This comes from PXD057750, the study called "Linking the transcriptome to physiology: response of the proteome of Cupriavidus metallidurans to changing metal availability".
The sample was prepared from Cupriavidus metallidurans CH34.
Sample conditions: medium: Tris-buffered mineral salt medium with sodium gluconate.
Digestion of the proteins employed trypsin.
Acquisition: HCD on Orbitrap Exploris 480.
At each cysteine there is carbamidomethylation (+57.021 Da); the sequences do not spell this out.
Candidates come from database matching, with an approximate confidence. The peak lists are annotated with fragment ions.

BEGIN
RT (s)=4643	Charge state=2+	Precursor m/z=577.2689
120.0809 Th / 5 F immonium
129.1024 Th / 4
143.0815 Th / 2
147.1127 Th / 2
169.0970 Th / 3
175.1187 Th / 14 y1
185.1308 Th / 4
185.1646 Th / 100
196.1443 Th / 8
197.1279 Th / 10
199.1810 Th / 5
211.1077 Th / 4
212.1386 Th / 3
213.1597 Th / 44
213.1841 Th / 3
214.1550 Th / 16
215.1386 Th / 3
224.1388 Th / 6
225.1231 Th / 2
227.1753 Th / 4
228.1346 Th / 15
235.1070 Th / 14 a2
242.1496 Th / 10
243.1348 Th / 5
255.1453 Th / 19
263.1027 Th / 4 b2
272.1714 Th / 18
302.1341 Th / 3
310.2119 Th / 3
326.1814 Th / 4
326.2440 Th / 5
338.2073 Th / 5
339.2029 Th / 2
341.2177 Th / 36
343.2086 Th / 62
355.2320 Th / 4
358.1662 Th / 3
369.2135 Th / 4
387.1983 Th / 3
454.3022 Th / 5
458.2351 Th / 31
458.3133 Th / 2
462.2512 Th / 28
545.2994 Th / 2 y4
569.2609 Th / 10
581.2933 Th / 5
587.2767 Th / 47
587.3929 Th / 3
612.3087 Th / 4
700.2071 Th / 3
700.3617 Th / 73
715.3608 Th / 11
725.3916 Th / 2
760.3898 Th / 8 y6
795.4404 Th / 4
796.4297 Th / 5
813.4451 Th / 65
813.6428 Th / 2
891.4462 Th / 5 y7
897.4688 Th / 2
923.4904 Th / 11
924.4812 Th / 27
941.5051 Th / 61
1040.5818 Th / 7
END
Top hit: DFMSQLEQR
Conf.: highly likely, 90%
Molecular formula: C48H76N14O17S | Monoisotopic mass: 1152.5234 Da | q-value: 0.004 | Protein: 3-octaprenyl-4-hydroxybenzoate carboxy-lyase (ubiD, Q1LJV5) | Protein positions: 8-16 | Organism: Cupriavidus metallidurans | Neutral mass: 1152.523 Da | Stretches of unproven order: D1-F2, S4-Q5, L6-Q8
Probable second peptide in the scan: LVQLLEDAPR (2+), giving b2 213.1597, y2 272.1714, b3 341.2177, y3 343.2086, b4 454.3022, y4 458.2351, y5 587.2767, y6 700.3617, y7 813.4451, y8 941.5051